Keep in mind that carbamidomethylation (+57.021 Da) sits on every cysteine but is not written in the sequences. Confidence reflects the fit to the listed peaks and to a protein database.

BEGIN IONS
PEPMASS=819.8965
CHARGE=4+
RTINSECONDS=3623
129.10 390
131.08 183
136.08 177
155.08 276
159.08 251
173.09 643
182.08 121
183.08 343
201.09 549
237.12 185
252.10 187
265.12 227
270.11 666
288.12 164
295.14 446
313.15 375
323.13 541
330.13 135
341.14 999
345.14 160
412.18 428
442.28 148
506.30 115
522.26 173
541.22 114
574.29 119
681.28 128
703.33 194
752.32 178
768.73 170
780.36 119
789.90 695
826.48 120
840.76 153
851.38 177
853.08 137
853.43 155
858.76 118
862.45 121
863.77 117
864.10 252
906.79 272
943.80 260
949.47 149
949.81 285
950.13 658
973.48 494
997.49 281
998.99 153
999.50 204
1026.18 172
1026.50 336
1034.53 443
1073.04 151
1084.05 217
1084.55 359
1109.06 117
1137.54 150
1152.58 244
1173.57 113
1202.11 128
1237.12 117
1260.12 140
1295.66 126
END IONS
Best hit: EASAAEEADVHVAVVVRPGNAGLTDDEKTYY
Confidence: near certain
Runners-up: none
Modifications: none
Precursor mass error: -0.4 ppm
Intensity explained: 57%
Bond coverage: 16 of 30
Order taken from the database: E1-A2, A8-D9, V15-D26, K28-T29
Fragment ions: y1 at 182.08, y2 at 345.14, y4 at 574.29, y5 at 703.33, y17++ at 949.47, y18++ at 998.99, y19++ at 1034.53, y20++ at 1084.05, y21++ at 1152.58, y21+++ at 768.73, y22++ at 1202.11, y24+++ at 863.77, y25+++ at 906.79, y26+++ at 949.81, y27+++ at 973.48, y29+++ at 1026.18, b2 at 201.09, b3 at 288.12, b26+++ at 858.76, b2-H2O at 183.08, b3-H2O at 270.11, b4-H2O at 341.14, b5-H2O at 412.18, b6-H2O at 541.22, a2 at 173.09, int. AS-CO at 131.08, int. PG at 155.08, int. AS at 159.08, int. TY-CO at 237.12, int. TY at 265.12, imm Y at 136.08, y24+++ M+1 at 864.10, y20++ M+1 at 1084.55

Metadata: The biological source of the sample is Homo sapiens. Spectra were acquired by HCD fragmentation.